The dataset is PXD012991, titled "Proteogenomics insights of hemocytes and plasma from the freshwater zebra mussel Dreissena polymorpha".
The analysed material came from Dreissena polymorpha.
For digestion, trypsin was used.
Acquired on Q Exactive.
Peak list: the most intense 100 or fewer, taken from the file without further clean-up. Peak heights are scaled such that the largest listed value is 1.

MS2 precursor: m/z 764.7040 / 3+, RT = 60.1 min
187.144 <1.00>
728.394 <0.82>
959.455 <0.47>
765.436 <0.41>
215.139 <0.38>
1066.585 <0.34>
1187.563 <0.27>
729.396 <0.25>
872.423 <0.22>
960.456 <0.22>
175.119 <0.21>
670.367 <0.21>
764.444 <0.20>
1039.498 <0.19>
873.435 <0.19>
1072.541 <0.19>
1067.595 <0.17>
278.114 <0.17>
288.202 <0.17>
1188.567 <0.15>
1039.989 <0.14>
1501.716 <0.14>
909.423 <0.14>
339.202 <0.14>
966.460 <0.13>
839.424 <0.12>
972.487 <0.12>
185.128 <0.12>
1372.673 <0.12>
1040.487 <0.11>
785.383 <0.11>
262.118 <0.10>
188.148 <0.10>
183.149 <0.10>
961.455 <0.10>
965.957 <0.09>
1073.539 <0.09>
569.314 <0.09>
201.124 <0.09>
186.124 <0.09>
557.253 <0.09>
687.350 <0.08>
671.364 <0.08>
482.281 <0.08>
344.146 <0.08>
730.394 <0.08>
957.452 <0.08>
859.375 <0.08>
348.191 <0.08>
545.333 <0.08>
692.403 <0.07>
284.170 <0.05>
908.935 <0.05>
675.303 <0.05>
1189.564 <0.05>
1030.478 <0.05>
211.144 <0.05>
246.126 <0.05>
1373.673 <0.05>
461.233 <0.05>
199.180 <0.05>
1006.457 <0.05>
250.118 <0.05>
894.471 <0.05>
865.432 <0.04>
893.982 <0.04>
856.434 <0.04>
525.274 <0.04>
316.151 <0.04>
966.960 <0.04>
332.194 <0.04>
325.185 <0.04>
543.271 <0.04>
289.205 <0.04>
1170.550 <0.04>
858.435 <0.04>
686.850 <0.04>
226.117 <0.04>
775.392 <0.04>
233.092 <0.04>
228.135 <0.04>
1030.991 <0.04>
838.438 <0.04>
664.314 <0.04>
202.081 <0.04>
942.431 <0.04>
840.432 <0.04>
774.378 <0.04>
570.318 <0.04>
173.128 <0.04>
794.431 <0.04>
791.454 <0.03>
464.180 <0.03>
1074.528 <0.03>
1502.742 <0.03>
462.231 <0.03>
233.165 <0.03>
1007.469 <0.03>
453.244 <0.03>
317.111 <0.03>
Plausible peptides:
1) TLFNSDIEK[+57.0215]DISSDTSGHLR, 0.90
Modified residues: carbamidomethylation on K9 | Elemental formula: C96H154N28O37 | Monoisotopic mass: 2291.1030 Da | Mass error: -5.6 ppm | Share of listed intensity explained: 50% | Bonds covered: 16 of 19 | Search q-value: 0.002 | Protein match: Annexin (DPMN_098065, A0A9D4R6A9) | Stretches of unproven order: T1-L2, D6-I7, G17-H18
Ion assignments: 173.128 int IS-CO, 175.119 y1, 187.144 a2, 188.148 a2 iso1, 201.124 int IS, 202.081 int NS, 215.139 b2, 262.118 int FN, 288.202 y2, 289.205 y2 iso1, 316.151 int SDI, 317.111 int NSD, 462.231 int LFNS, 464.180 int FNSD, 482.281 y4, 569.314 y5, 570.318 y5 iso1, 670.367 y6, 686.850 y12++, 774.378 b7-NH3, 785.383 y7, 865.432 y15++, 872.423 y8, 908.935 y16++, 942.431 y9-NH3, 957.452 y17-NH3++, 959.455 y9, 960.456 y9 iso1, 961.455 y9 iso2, 965.957 y17++, 966.460 y17++ iso1, 966.960 y17++ iso2, 1030.478 y18-H2O++, 1039.498 y18++, 1072.541 y10, 1073.539 y10 iso1, 1170.550 y11-NH3, 1187.563 y11, 1188.567 y11 iso1, 1189.564 y11 iso2, 1372.673 y12, 1373.673 y12 iso1, 1501.716 y13